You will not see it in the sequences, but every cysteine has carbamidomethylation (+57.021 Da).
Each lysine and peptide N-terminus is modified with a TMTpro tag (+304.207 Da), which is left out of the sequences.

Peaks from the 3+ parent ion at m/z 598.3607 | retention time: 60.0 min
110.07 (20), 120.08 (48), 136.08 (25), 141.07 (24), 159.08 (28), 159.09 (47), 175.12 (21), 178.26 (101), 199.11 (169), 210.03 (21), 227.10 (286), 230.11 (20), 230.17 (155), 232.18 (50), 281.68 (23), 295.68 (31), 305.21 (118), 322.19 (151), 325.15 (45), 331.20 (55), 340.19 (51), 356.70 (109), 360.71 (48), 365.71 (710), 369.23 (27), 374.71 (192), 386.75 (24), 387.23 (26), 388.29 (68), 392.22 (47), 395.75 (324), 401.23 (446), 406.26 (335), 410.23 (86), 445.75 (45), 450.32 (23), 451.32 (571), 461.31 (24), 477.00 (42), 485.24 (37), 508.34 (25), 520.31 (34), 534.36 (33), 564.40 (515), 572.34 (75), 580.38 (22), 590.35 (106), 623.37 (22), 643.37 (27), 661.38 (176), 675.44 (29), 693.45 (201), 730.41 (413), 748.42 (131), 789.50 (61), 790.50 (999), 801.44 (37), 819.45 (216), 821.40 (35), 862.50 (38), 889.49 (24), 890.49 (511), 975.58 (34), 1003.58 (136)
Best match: TPSASAALPELK
How sure: 99%
PTMs: only the fixed ones
Monoisotopic mass: 1792.0591 Da
Precursor error: +0.6 ppm
Matched intensity: 66%
Bonds covered: 10 of 11
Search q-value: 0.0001
Protein match: Nicotinamide/nicotinic acid mononucleotide adenylyltransferase 3 (Nmnat3, Q99JR6)
Location: 119-130
Organism: Mus musculus
Fragment annotation:
110.07 20 ?
120.08 48 ?
136.08 25 ?
141.07 24 int(SA-H2O)
159.08 28 int(SA)
159.09 47 ?
175.12 21 ?
178.26 101 ?
199.11 169 int(PE-CO)
210.03 21 ?
227.10 286 int(PE)
230.11 20 int(ASA)
230.17 155 ?
232.18 50 ?
281.68 23 ?
295.68 31 ?
305.21 118 cleaved tag
322.19 151 ?
325.15 45 ?
331.20 55 ?
340.19 51 int(LPE)
356.70 109 ?
360.71 48 ?
365.71 710 ?
369.23 27 ?
374.71 192 ?
386.75 24 y4-H2O²⁺
387.23 26 ?
388.29 68 ?
392.22 47 ?
395.75 324 y4²⁺
401.23 446 ?
406.26 335 b1
410.23 86 ?
445.75 45 ?
450.32 23 ?
451.32 571 y1
461.31 24 ?
477.00 42 ?
485.24 37 int(PSASAA)
508.34 25 ?
520.31 34 ?
534.36 33 ?
564.40 515 y2
572.34 75 b3-H2O
580.38 22 ?
590.35 106 b3
623.37 22 ?
643.37 27 b4-H2O
661.38 176 b4
675.44 29 y3-H2O
693.45 201 y3
730.41 413 b5-H2O
748.42 131 b5
789.50 61 ?
790.50 999 y4
801.44 37 b6-H2O
819.45 216 b6
821.40 35 ?
862.50 38 a7
889.49 24 ?
890.49 511 b7
975.58 34 a8
1003.58 136 b8

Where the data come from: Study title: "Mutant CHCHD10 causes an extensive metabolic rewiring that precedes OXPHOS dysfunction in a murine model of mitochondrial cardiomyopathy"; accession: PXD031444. Source organism: Mus musculus. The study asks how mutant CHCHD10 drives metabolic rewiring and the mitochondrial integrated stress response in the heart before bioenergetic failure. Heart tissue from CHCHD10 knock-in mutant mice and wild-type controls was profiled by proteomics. Sample conditions: material: heart. Protease: trypsin. Run on Orbitrap Fusion Lumos, fragmented with HCD.